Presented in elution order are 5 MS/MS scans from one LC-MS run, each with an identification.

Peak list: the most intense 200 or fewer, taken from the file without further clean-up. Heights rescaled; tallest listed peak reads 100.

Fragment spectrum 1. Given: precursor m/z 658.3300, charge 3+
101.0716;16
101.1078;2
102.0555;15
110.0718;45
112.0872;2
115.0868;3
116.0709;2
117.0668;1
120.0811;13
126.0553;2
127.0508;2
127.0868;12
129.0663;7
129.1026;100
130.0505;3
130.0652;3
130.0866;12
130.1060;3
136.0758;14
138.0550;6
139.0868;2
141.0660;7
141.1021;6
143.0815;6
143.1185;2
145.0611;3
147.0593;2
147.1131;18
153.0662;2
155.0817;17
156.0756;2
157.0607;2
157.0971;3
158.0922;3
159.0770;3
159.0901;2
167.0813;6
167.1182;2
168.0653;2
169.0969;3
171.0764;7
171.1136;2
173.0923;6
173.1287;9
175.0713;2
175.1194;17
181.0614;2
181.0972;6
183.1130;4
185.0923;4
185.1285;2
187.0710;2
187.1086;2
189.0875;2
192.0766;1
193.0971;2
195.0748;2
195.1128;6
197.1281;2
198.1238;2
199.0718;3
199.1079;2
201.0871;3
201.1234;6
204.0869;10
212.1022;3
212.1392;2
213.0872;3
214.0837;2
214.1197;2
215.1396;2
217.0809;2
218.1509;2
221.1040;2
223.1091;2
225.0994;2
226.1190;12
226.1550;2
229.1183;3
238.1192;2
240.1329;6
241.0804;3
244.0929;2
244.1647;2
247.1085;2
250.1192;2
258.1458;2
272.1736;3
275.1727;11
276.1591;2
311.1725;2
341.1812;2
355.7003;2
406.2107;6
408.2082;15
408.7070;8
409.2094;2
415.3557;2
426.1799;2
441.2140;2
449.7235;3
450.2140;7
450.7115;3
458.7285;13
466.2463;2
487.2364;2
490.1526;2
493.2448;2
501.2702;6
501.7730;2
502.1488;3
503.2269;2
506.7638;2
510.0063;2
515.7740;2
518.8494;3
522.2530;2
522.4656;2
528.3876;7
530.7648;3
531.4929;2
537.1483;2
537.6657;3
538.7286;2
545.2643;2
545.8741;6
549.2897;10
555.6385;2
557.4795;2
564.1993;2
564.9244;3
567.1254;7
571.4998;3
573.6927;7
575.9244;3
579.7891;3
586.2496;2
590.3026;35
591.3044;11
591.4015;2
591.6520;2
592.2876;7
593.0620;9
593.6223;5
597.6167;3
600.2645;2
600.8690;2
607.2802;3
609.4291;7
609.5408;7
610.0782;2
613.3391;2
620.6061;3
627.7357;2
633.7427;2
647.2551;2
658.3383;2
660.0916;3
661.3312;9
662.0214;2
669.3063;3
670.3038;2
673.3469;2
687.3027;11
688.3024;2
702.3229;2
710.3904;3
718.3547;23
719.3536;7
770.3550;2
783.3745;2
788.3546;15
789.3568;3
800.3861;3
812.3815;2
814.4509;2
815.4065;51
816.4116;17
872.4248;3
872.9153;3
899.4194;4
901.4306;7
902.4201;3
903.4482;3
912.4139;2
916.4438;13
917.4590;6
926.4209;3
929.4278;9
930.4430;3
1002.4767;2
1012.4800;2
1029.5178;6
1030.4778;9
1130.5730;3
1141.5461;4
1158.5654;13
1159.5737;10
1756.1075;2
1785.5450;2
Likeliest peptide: KTTARDQDLEPGAPSMGAK
Chance of being right: 0.99
Calculated monoisotopic mass: 1971.9684 Da | Precursor mass error: -0.1 ppm | Neutral mass: 1971.968 Da
Peaks accounted for: y1 147.1131, y2 218.1509, y3 275.1727, y4 406.2107, y5 493.2448, y6 590.3026, y7 661.3312, y8 718.3547, y9 815.4065, y9(2+) 408.2082, y17(2+) 872.4248, b8 916.4438, b8(2+) 458.7285, b9 1029.5178, b10 1158.5654, b10(2+) 579.7891, y1-H2O 129.1026, y1-NH3 130.0866, y2-NH3 201.1234, y3-NH3 258.1458, y5-H2O(2+) 238.1192, y10-H2O 926.4209, b2-H2O 212.1392, b3-H2O(2+) 157.0971, b8-NH3 899.4194, b8-H2O(2+) 449.7235, b8-NH3(2+) 450.2140, b9-NH3(2+) 506.7638, b10-NH3 1141.5461, a1 101.1078, a10 1130.5730, internal-PGA 226.1190, imm Q 101.0716, imm E 102.0555, imm R-NH3 112.0872, y9(2+) 13C 408.7070, y9(2+) 13C2 409.2094, b8-NH3(2+) 13C 450.7115, y6 13C 591.3044, y8 13C 719.3536, y9 13C 816.4116, b10 13C 1159.5737

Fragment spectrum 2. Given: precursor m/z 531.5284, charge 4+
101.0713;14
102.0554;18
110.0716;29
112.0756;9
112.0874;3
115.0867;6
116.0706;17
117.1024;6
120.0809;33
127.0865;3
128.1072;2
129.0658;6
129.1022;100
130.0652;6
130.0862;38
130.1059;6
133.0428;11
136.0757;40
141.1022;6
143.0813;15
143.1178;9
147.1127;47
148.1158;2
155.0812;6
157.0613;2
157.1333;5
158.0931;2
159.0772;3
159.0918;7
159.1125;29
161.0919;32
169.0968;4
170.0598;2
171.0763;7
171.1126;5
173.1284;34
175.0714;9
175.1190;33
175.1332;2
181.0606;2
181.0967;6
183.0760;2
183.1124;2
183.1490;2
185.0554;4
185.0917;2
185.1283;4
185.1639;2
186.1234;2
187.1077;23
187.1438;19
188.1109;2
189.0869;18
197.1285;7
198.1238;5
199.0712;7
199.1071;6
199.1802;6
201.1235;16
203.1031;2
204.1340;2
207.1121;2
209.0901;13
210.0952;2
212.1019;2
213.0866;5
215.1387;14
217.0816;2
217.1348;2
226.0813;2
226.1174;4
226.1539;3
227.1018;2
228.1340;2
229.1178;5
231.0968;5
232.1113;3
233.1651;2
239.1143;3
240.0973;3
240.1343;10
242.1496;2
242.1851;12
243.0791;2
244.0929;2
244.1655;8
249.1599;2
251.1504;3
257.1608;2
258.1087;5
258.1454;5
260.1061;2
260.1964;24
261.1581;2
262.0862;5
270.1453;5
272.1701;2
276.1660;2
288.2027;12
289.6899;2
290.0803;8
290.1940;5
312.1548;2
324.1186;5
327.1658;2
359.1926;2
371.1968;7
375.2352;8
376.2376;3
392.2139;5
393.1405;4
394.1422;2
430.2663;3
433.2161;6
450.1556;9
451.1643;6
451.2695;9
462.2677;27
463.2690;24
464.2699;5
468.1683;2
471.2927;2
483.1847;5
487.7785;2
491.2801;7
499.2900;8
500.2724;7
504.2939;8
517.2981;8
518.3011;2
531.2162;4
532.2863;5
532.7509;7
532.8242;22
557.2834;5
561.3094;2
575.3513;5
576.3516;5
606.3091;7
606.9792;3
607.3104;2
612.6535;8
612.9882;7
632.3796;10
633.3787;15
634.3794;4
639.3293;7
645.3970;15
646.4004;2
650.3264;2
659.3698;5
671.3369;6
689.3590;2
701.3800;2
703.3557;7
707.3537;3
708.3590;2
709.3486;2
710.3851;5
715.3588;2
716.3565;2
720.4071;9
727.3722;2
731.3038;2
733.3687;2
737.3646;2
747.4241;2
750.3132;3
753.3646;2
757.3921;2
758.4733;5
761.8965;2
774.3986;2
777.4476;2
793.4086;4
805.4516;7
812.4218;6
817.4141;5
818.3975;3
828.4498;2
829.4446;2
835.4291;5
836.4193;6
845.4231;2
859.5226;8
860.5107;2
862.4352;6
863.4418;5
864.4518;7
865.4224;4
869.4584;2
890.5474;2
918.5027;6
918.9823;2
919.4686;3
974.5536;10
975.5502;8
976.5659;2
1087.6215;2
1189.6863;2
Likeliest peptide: TSVC[Carbamidomethyl]EKTETIDTLKQELK
Chance of being right: 0.99
Calculated monoisotopic mass: 2122.0828 Da | Precursor mass error: +0.8 ppm | Neutral mass: 2122.084 Da
Peaks accounted for: y1 147.1127, y2 260.1964, y4 517.2981, y5 645.3970, y6 758.4733, y7 859.5226, y7(2+) 430.2663, y8 974.5536, y8(2+) 487.7785, y9 1087.6215, y11(2+) 659.3698, y15(3+) 612.6535, b2 189.0869, y1-H2O 129.1022, y1-NH3 130.0862, y2-H2O 242.1851, y4-H2O 499.2900, y4-NH3 500.2724, y12-NH3(2+) 701.3800, y14-H2O(2+) 829.4446, b2-H2O 171.0763, b3-H2O 270.1453, a2 161.0919, internal-EKT 359.1926, internal-TLKQ 471.2927, imm Q 101.0713, imm E 102.0554, imm C(cam) 133.0428, y1-H2O 13C 130.1059, y1 13C 148.1158, y4 13C 518.3011, y15(3+) 13C 612.9882, y5 13C 646.4004, y8 13C 975.5502

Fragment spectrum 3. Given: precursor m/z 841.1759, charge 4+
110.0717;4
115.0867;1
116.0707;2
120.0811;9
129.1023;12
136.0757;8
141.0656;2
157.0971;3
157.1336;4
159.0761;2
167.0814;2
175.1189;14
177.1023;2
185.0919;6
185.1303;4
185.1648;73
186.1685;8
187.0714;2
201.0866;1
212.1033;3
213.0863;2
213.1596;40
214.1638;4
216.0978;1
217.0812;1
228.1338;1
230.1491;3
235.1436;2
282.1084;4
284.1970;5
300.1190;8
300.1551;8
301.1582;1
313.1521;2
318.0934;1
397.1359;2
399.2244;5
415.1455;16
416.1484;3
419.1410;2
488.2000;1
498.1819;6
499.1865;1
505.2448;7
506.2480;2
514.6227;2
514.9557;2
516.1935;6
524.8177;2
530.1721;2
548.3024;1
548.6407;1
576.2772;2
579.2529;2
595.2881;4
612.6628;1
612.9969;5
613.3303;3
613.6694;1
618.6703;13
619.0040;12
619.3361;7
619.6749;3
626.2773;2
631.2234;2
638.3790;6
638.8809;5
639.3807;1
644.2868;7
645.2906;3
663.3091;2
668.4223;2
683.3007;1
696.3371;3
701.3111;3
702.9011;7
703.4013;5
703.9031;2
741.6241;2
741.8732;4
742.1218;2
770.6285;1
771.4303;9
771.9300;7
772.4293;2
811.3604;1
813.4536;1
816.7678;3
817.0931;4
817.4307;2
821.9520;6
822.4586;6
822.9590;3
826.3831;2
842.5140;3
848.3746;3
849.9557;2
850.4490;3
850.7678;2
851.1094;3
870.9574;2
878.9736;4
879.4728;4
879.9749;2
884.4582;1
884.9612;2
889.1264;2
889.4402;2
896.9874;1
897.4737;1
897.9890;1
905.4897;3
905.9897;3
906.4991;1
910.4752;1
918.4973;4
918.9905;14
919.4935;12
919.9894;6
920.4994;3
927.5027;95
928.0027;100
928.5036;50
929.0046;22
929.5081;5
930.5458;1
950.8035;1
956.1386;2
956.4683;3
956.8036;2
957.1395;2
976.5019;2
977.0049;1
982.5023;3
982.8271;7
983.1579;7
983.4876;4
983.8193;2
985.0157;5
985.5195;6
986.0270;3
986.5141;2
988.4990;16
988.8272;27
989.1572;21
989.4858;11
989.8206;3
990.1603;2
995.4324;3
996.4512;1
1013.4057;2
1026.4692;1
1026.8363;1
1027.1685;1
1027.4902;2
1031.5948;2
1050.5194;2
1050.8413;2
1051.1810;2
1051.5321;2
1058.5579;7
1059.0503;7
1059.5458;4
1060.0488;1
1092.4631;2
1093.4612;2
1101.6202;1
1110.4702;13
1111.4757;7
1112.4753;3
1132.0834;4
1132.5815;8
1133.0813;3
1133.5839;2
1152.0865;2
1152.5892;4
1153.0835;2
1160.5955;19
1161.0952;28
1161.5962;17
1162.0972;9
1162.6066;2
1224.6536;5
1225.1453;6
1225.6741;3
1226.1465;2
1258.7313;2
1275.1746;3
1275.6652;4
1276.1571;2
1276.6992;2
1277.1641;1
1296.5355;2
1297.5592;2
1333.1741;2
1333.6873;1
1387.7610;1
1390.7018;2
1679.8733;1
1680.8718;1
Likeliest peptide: VLADPSDDTKGFFDPNTHENLTYVQLLRR
Chance of being right: 0.99
Calculated monoisotopic mass: 3360.6739 Da | Precursor mass error: +0.2 ppm | Neutral mass: 3360.674 Da
Peaks accounted for: y1 175.1189, y8(2+) 524.8177, y10(2+) 638.3790, y11(2+) 702.9011, y12(2+) 771.4303, y12(3+) 514.6227, y13(2+) 821.9520, y13(3+) 548.3024, y14(2+) 878.9736, y15(2+) 927.5027, y15(3+) 618.6703, y16(2+) 985.0157, y17(2+) 1058.5579, y18(2+) 1132.0834, y19(2+) 1160.5955, y20(2+) 1224.6536, y20(3+) 816.7678, y21(2+) 1275.1746, y21(3+) 850.4490, y24(3+) 956.1386, y25(3+) 988.4990, y26(3+) 1026.8363, y27(3+) 1050.5194, b2 213.1596, b3 284.1970, b4 399.2244, y5-NH3 668.4223, y7-NH3 930.5458, y8-NH3 1031.5948, y10-NH3 1258.7313, y11-NH3 1387.7610, y15-H2O(2+) 918.4973, y15-NH3(2+) 918.9905, y16-NH3(2+) 976.5019, y19-NH3(2+) 1152.0865, a2 185.1648, internal-PS-CO 157.0971, internal-LA-CO 157.1336, internal-AD-CO 159.0761, internal-PS-H2O 167.0814, internal-PS 185.0919, internal-LA 185.1303, internal-AD 187.0714, internal-PN 212.1033, internal-DP 213.0863, internal-NT 216.0978, internal-DT 217.0812, internal-NL 228.1338, internal-TK 230.1491, internal-DPS-H2O 282.1084, internal-DPS 300.1190, internal-LAD 300.1551, internal-PNT 313.1521, internal-SDD 318.0934, internal-DPSD 415.1455, internal-SDDT 419.1410, internal-PSDDT 516.1935, internal-PNTHE 579.2529, internal-PSDDTK 644.2868, imm H 110.0717, imm F 120.0811, imm Y 136.0757, a2 13C 186.1685, b2 13C 214.1638, internal-LAD 13C 301.1582, internal-DPSD 13C 416.1484, y12(3+) 13C 514.9557, y13(3+) 13C 548.6407, y15(3+) 13C 619.0040, y15(3+) 13C2 619.3361, y15(3+) 13C3 619.6749, y10(2+) 13C 638.8809, y10(2+) 13C2 639.3807, internal-PSDDTK 13C 645.2906, y11(2+) 13C 703.4013, y11(2+) 13C2 703.9031, y12(2+) 13C 771.9300, y12(2+) 13C2 772.4293, y13(2+) 13C 822.4586, y13(2+) 13C2 822.9590, y14(2+) 13C 879.4728, y14(2+) 13C2 879.9749, y15-NH3(2+) 13C 919.4935, y15-NH3(2+) 13C2 919.9894, y15-NH3(2+) 13C3 920.4994, y15(2+) 13C 928.0027, y15(2+) 13C2 928.5036, y15(2+) 13C3 929.0046, y24(3+) 13C 956.4683, y24(3+) 13C2 956.8036, y24(3+) 13C3 957.1395, y16-NH3(2+) 13C 977.0049, y16(2+) 13C 985.5195, y16(2+) 13C2 986.0270, y25(3+) 13C 988.8272, y25(3+) 13C2 989.1572, y25(3+) 13C3 989.4858, y26(3+) 13C 1027.1685, y17(2+) 13C 1059.0503, y17(2+) 13C2 1059.5458, y17(2+) 13C3 1060.0488, y18(2+) 13C 1132.5815, y18(2+) 13C2 1133.0813, y18(2+) 13C3 1133.5839, y19-NH3(2+) 13C 1152.5892, y19-NH3(2+) 13C2 1153.0835, y19(2+) 13C 1161.0952, y19(2+) 13C2 1161.5962, y19(2+) 13C3 1162.0972, y20(2+) 13C 1225.1453, y21(2+) 13C 1275.6652, y21(2+) 13C2 1276.1571

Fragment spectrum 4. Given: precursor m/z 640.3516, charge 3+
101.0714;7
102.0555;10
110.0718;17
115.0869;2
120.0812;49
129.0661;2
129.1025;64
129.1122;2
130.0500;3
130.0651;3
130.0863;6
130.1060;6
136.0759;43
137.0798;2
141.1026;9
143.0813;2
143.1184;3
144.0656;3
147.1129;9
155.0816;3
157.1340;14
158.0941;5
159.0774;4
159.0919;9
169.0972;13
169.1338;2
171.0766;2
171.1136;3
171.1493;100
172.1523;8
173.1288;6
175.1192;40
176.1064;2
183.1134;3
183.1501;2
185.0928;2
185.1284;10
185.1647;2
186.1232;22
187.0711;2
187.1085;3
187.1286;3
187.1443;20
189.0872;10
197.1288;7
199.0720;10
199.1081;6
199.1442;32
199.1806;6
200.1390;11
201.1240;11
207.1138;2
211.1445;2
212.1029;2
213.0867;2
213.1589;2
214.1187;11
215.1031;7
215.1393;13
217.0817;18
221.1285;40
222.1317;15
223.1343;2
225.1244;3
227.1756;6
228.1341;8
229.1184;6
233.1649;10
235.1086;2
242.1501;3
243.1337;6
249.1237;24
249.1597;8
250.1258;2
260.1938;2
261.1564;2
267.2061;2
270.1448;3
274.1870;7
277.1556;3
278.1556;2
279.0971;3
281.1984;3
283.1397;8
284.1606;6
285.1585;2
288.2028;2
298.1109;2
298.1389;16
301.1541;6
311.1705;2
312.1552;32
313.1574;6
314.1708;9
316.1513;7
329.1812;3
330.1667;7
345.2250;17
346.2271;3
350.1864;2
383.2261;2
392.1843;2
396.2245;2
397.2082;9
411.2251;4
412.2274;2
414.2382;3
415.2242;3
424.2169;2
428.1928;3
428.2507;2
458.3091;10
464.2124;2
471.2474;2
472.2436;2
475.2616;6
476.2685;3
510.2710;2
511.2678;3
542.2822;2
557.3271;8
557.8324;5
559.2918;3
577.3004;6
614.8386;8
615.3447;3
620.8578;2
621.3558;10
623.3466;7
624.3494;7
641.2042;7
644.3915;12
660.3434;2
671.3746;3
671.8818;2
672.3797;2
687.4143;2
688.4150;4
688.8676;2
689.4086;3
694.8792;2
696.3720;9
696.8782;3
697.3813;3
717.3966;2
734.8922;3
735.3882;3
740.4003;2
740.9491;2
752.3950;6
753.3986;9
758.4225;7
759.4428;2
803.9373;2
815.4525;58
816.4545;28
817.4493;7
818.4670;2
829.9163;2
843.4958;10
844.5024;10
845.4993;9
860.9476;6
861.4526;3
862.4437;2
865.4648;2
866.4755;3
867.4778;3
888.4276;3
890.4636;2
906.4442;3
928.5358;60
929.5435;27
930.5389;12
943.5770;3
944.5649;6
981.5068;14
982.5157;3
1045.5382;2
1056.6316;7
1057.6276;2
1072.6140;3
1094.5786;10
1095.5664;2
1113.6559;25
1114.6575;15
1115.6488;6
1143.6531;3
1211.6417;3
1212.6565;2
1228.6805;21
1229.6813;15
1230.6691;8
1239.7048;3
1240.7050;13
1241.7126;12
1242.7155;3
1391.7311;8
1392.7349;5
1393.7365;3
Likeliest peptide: VVDTLYDGKLGNWLAVR
Chance of being right: 0.99
Calculated monoisotopic mass: 1918.0312 Da | Precursor mass error: +0.9 ppm | Neutral mass: 1918.033 Da
Peaks accounted for: y1 175.1192, y2 274.1870, y3 345.2250, y4 458.3091, y5 644.3915, y6 758.4225, y7 815.4525, y8 928.5358, y9 1056.6316, y10 1113.6559, y10(2+) 557.3271, y11 1228.6805, y11(2+) 614.8386, y12 1391.7311, y12(2+) 696.3720, y15(2+) 860.9476, b2 199.1442, b3 314.1708, y1-NH3 158.0941, y11-NH3 1211.6417, b4-H2O 397.2082, a2 171.1493, internal-LG-CO 143.1184, internal-LA-CO 157.1340, internal-LG 171.1136, internal-LA 185.1284, internal-GK 186.1232, internal-VD-CO 187.1085, internal-TL-CO 187.1443, internal-DT-CO 189.0872, internal-TL-H2O 197.1288, internal-DT-H2O 199.0720, internal-VD 215.1031, internal-TL 215.1393, internal-DT 217.0817, internal-LY-CO 249.1597, internal-LY 277.1556, internal-YD 279.0971, internal-VDT-H2O 298.1389, internal-DTL-H2O 312.1552, internal-VDT 316.1513, internal-DTL 330.1667, internal-LYD 392.1843, internal-YDGK 464.2124, imm R 129.1122, imm Y 136.0759, imm W 159.0919, imm Y 13C 137.0798, a2 13C 172.1523, internal-GK 13C 187.1286, internal-DTL-H2O 13C 313.1574, y3 13C 346.2271, y10(2+) 13C 557.8324, y11(2+) 13C 615.3447, y12(2+) 13C 696.8782, y12(2+) 13C2 697.3813, y7 13C 816.4545, y15(2+) 13C 861.4526, y8 13C 929.5435, y8 13C2 930.5389, y9 13C 1057.6276, y10 13C 1114.6575, y11 13C 1229.6813, y12 13C 1392.7349, y12 13C2 1393.7365

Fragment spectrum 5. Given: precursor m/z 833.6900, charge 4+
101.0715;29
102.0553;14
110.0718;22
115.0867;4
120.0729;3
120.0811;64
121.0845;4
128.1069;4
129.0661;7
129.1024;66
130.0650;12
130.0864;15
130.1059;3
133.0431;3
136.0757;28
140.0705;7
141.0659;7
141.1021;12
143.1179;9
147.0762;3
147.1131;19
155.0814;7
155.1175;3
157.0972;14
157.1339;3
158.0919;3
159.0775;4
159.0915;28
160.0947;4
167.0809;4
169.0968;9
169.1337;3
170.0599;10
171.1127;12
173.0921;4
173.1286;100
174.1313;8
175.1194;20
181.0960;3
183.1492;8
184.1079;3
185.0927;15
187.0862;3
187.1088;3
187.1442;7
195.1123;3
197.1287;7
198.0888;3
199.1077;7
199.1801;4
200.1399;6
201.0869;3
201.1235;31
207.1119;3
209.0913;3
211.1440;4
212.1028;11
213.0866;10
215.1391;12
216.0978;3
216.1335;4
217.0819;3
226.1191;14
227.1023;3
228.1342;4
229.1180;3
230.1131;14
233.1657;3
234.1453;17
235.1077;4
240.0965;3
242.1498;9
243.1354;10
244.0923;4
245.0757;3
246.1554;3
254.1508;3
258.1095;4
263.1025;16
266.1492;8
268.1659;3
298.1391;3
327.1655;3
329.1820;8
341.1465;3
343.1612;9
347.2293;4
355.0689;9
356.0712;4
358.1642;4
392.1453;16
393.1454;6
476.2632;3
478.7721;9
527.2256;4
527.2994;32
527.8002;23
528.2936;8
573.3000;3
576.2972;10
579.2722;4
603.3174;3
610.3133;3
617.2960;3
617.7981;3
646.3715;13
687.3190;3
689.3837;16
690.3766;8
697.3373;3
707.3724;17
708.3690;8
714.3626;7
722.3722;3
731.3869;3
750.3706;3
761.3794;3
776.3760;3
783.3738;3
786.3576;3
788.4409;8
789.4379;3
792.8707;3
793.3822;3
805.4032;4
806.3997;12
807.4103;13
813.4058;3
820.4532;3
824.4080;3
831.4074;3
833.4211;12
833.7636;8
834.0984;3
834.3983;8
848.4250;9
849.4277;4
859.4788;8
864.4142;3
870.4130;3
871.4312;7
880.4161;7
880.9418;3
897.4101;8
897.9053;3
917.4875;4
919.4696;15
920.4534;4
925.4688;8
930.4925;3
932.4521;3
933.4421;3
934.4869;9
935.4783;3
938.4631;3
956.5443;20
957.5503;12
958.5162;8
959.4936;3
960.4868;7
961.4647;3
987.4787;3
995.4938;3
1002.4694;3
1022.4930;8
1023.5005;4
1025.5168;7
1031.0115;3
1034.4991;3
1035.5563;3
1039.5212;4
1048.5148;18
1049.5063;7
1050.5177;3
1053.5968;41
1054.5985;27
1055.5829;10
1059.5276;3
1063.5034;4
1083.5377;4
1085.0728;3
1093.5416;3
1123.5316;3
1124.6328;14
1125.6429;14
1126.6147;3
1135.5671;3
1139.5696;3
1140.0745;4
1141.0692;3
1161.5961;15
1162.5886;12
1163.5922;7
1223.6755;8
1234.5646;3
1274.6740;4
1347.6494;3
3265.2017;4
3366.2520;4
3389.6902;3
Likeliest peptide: SIQTPQSHGTLTAELWDNKVAPPAVLNDISK picked at isotope +1
Chance of being right: 0.85
Alternative assignments: anything else - 0.15
Calculated monoisotopic mass: 3329.7256 Da | Neutral mass: 3330.731 Da (M+1 peak)
Peaks accounted for: y1 147.1131, y2 234.1453, y3 347.2293, y5 576.2972, y6 689.3837, y7 788.4409, y8 859.4788, y9 956.5443, y9(2+) 478.7721, y10 1053.5968, y10(2+) 527.2994, y11 1124.6328, y26(3+) 935.4783, b2 201.1235, b3 329.1820, b17(2+) 933.4421, b21(2+) 1139.5696, b24(3+) 848.4250, b28(3+) 995.4938, y1-H2O 129.1024, y1-NH3 130.0864, y2-H2O 216.1335, a2 173.1286, internal-APP 266.1492, internal-VAP 268.1659, internal-QTP 327.1655, internal-LND 343.1612, imm Q 101.0715, imm E 102.0553, imm H 110.0718, imm W 159.0915, y1-H2O 13C 130.1059, imm W 13C 160.0947, a2 13C 174.1313, y10(2+) 13C 527.8002, y7 13C 789.4379, y9 13C 957.5503, y10 13C 1054.5985, y11 13C 1125.6429, b21(2+) 13C 1140.0745

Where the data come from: The sample material stems from Homo sapiens. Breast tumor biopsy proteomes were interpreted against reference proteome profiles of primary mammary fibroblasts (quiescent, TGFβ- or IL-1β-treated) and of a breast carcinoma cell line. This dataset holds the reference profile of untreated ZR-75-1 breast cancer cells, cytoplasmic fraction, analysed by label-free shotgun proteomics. Conditions of this sample: strain: ZR-75-1; material: cultured breast cancer cells; health: breast carcinoma cell line; method: label-free LC-MS/MS, Q Exactive. Protein digestion was performed with trypsin. Note that fragmentation was by HCD.